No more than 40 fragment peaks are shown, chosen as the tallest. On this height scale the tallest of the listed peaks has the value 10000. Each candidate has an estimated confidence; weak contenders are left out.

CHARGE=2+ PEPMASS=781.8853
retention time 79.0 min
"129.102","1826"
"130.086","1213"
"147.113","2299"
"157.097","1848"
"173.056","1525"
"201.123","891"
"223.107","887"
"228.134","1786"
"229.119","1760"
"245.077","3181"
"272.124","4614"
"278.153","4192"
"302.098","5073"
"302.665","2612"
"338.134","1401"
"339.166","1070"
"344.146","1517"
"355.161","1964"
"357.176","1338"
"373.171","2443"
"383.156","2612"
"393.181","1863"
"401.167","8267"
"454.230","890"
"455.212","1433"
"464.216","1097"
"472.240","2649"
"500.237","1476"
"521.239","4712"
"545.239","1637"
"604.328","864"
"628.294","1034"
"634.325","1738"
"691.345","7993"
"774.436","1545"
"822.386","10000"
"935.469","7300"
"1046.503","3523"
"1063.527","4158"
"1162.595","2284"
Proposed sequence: VGDEVQIMGLGADMK (99%)
Formula: C65H111N17O23S2
Monoisotopic mass: 1561.7480 Da
Mass error: +5.1 ppm
Intensity explained: 88%
Bonds covered: 13 of 14
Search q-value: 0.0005
Measured neutral mass: 1561.756 Da
Order not fixed by the main ion series: V1-G2
Marked peaks: 822.386 = y8, 401.167 = b4, 691.345 = y7, 935.469 = y9, 302.098 = int. GDE, 521.239 = y5, 272.124 = b3, 278.153 = y2, 1063.527 = y10, 1046.503 = y10-17, 245.077 = int. DE, 472.240 = a5, 383.156 = b4-18, 373.171 = a4, 147.113 = y1, 1162.595 = y11, 393.181 = y3, 157.097 = b2, 129.102 = a2, 228.134 = int. VQ, 229.119 = int. EV, 634.325 = y6, 173.056 = int. GD, 344.146 = int. DEV, 500.237 = b5, 357.176 = int. EVQ, 130.086 = y1-17, 464.216 = y4, 339.166 = int. EVQ-18, 628.294 = b6, 201.123 = int. EV-28

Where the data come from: Recorded for this sample: organism: mouse gut metagenome; material: faeces. The protein sample was treated with trypsin for digestion. Instrument used: Q Exactive HF. Fragmentation used: HCD.